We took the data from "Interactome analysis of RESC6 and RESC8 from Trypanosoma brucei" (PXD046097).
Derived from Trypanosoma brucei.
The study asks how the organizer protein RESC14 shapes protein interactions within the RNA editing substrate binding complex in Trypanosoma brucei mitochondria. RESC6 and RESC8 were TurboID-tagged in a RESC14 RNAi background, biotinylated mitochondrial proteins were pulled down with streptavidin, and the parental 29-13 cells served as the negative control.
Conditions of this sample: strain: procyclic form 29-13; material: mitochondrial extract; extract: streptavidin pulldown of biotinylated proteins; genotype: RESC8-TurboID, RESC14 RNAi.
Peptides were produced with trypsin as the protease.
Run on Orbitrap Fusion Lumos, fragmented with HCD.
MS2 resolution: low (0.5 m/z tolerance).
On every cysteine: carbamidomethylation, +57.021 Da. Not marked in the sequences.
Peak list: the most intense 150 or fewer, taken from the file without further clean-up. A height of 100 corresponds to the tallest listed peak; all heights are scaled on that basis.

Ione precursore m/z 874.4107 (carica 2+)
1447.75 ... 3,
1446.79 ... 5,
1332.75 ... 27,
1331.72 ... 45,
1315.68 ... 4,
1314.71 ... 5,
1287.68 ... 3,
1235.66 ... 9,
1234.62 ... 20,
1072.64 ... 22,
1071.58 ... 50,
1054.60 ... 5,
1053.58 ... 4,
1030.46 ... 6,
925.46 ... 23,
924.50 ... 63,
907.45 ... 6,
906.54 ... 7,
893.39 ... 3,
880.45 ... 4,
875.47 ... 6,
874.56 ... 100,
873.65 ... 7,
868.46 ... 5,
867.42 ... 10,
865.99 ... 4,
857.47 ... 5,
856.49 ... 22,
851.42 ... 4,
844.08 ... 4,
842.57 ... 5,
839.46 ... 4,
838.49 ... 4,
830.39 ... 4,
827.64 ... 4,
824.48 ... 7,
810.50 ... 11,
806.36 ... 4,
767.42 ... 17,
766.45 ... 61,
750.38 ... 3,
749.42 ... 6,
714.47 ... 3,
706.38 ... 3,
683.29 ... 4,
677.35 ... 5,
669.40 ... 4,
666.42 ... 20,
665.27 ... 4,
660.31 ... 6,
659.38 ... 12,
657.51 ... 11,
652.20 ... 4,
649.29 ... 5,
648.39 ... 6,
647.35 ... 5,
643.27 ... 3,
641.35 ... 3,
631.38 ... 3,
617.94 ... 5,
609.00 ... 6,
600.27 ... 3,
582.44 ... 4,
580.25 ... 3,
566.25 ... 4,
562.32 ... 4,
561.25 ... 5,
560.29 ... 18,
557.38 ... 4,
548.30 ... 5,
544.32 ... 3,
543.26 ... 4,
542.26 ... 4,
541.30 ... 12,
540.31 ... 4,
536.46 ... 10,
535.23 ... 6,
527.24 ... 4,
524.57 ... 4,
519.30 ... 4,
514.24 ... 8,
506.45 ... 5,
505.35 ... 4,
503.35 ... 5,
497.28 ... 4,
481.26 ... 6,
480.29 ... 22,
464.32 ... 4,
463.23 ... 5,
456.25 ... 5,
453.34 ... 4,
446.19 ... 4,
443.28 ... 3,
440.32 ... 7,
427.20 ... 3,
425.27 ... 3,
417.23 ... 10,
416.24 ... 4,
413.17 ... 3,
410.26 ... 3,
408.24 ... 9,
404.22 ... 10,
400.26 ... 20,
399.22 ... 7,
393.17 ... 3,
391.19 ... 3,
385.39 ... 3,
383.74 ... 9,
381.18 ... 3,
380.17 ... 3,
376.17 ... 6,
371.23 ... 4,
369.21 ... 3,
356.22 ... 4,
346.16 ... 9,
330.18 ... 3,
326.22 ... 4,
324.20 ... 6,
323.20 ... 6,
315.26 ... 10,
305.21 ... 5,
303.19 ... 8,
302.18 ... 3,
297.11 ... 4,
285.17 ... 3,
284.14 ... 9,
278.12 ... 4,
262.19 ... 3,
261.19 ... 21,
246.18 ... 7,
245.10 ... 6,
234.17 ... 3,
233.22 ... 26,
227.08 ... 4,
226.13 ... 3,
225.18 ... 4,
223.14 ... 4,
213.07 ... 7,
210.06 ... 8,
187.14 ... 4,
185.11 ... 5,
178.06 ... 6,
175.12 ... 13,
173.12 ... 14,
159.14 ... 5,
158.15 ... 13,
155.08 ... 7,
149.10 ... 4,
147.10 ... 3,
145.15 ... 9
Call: ATEDPYFGTPQHTQR
Match confidence: almost certain, 99%
PTMs: none; Elemental formula: C76H110N22O26; Calculated mass: 1746.7962 Da; Share of listed intensity explained: 46%; Bond coverage: 13 of 14; Source protein: Uncharacterized protein (Tb08.5H5.480, Q57UJ2); Protein's organism: Trypanosoma brucei; Residues whose order the peaks leave open: A1-T2
Marked peaks: 175.12 = y1 | 303.19 = y2 | 404.22 = y3 | 541.30 = y4 | 669.40 = y5 | 766.45 = y6 | 867.42 = y7 | 924.50 = y8 | 1071.58 = y9 | 536.46 = y9^2+ | 1234.62 = y10 | 1331.72 = y11 | 666.42 = y11^2+ | 1446.79 = y12 | 173.12 = b2 | 302.18 = b3 | 417.23 = b4 | 514.24 = b5 | 677.35 = b6 | 824.48 = b7 | 158.15 = y1-NH3 | 749.42 = y6-NH3 | 1053.58 = y9-H2O | 1054.60 = y9-NH3 | 1314.71 = y11-NH3 | 155.08 = b2-H2O | 284.14 = b3-H2O | 399.22 = b4-H2O | 659.38 = b6-H2O | 806.36 = b7-H2O | 145.15 = a2 | 542.26 = y4 M+1 | 660.31 = b6-H2O M+1 | 750.38 = y6-NH3 M+1 | 767.42 = y6 M+1 | 868.46 = y7 M+1 | 925.46 = y8 M+1 | 1072.64 = y9 M+1 | 1235.66 = y10 M+1 | 1315.68 = y11-NH3 M+1 | 1332.75 = y11 M+1 | 1447.75 = y12 M+1